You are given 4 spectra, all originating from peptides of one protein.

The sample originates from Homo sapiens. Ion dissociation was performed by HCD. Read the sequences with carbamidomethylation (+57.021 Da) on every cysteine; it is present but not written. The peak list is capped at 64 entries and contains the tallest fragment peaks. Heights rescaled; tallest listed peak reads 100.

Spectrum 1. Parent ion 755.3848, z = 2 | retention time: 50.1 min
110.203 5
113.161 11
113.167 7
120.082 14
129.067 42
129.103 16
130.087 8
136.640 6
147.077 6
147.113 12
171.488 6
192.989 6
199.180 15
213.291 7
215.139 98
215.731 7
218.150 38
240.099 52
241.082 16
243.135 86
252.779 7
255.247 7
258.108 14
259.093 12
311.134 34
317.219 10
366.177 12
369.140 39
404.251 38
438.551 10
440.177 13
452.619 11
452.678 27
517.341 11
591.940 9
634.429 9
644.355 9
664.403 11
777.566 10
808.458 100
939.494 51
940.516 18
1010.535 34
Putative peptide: IEEQAMGSFLSVAK [99%]
Ion assignments: 808.46 -> y8; 215.14 -> a2; 243.14 -> b2; 240.10 -> internal EQ-H2O; 939.49 -> y9; 404.25 -> y4; 218.15 -> y2; 1010.54 -> y10; 129.10 -> y1-H2O; 241.08 -> internal EE-H2O; 258.11 -> internal EQ; 120.08 -> imm F; 259.09 -> internal EE; 147.11 -> y1; 664.40 -> y6; 517.34 -> y5; 317.22 -> y3; 130.09 -> y1-NH3

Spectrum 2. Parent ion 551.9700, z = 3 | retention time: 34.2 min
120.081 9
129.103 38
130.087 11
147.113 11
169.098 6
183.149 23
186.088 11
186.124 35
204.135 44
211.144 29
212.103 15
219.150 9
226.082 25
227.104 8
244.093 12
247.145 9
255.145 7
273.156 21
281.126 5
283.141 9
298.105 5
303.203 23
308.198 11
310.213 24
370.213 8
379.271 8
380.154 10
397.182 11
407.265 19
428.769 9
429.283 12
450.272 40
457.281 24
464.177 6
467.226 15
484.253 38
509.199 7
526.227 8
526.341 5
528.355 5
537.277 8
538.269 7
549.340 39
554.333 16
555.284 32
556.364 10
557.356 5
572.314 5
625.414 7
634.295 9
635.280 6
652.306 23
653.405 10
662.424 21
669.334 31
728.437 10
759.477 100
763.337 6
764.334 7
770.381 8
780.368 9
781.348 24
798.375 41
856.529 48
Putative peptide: KGSPNANEPPLVFVGK [99%]
Ion assignments: 759.48 -> y7; 856.53 -> y8; 204.14 -> y2; 798.38 -> b8; 450.27 -> y4; 549.34 -> y5; 129.10 -> y1-H2O; 484.25 -> b5; 186.12 -> b2; 555.28 -> b6; 669.33 -> b7; 211.14 -> internal PL; 226.08 -> internal NE-H2O; 457.28 -> internal PLVF; 781.35 -> b8-NH3; 310.21 -> internal PLV; 183.15 -> internal PL-CO; 303.20 -> y3; 652.31 -> b7-NH3; 273.16 -> b3; 662.42 -> y6; 407.27 -> internal PPLV; 554.33 -> internal PPLVF; 467.23 -> b5-NH3; 212.10 -> internal PN; 244.09 -> internal NE; 130.09 -> y1-NH3; 308.20 -> internal PPL; 147.11 -> y1; 186.09 -> internal NA; 397.18 -> internal PNAN; 653.41 -> internal PPLVFV; 247.15 -> internal VF; 283.14 -> internal PNA; 428.77 -> y8^2; 120.08 -> imm F; 219.15 -> internal VF-CO; 780.37 -> b8-H2O; 227.10 -> internal EP; 526.23 -> internal PNANE; 370.21 -> b4; 537.28 -> b6-H2O; 770.38 -> a8; 255.15 -> b3-H2O; 169.10 -> b2-NH3

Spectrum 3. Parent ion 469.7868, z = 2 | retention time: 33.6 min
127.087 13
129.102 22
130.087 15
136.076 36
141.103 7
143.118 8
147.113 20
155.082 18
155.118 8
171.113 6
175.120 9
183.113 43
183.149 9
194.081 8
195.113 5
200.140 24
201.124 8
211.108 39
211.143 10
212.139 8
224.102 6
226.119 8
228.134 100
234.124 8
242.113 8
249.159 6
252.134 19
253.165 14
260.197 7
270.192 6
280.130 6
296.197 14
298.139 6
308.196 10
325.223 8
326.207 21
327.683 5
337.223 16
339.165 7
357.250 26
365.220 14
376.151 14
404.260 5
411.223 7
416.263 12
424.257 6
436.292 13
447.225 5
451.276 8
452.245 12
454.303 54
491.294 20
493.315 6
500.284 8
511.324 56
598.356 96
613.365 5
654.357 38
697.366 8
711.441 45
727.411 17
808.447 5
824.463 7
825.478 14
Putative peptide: LNISGPPLK [99%]
Ion assignments: 228.13 -> b2; 598.36 -> y6; 511.32 -> y5; 454.30 -> y4; 711.44 -> y7; 183.11 -> internal IS-H2O; 211.11 -> b2-NH3; 357.25 -> y3; 200.14 -> a2; 129.10 -> y1-H2O; 147.11 -> y1; 252.13 -> internal GPP; 155.08 -> internal GP; 130.09 -> y1-NH3; 365.22 -> internal GPPL; 825.48 -> y8; 127.09 -> internal GP-CO; 436.29 -> y4-H2O; 308.20 -> internal PPL; 211.14 -> internal PL; 183.15 -> internal PL-CO; 201.12 -> internal IS; 242.11 -> internal SGP; 411.22 -> b4-NH3; 260.20 -> y2; 339.17 -> internal SGPP; 224.10 -> internal SGP-H2O; 195.11 -> internal PP

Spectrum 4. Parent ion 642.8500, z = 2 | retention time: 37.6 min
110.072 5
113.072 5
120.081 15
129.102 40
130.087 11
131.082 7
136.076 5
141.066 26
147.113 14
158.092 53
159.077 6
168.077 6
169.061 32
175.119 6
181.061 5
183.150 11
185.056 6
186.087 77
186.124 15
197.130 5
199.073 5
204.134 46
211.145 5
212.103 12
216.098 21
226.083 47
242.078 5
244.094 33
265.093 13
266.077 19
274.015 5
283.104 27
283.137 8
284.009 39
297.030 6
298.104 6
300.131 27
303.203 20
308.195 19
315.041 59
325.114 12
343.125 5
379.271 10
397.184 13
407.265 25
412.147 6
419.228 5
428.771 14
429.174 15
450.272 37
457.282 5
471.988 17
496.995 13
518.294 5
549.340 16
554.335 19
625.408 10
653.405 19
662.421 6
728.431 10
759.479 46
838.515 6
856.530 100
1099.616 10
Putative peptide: NANEPPLVFVGK [99%]
Ion assignments: 856.53 -> y8; 186.09 -> b2; 158.09 -> a2; 226.08 -> internal NE-H2O; 759.48 -> y7; 204.13 -> y2; 129.10 -> y1-H2O; 450.27 -> y4; 244.09 -> internal NE; 169.06 -> b2-NH3; 283.10 -> b3-NH3; 300.13 -> b3; 407.27 -> internal PPLV; 216.10 -> internal NE-CO; 303.20 -> y3; 554.34 -> internal PPLVF; 653.41 -> internal PPLVFV; 308.20 -> internal PPL; 549.34 -> y5; 186.12 -> y2-H2O; 429.17 -> b4; 120.08 -> imm F; 428.77 -> y8^2; 147.11 -> y1; 130.09 -> y1-NH3; 183.15 -> internal PL-CO; 1099.62 -> y10; 412.15 -> b4-NH3; 662.42 -> y6; 168.08 -> b2-H2O; 211.15 -> internal PL; 457.28 -> internal PLVF

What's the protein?
Cytosol aminopeptidase (LAP3, P28838).

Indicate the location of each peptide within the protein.
LNISGPPLK (71-79), IEEQAMGSFLSVAK (240-253), KGSPNANEPPLVFVGK (267-282), NANEPPLVFVGK (271-282).

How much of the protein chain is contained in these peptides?
The peptides cover 39 of the 519 residues, i.e. 8%.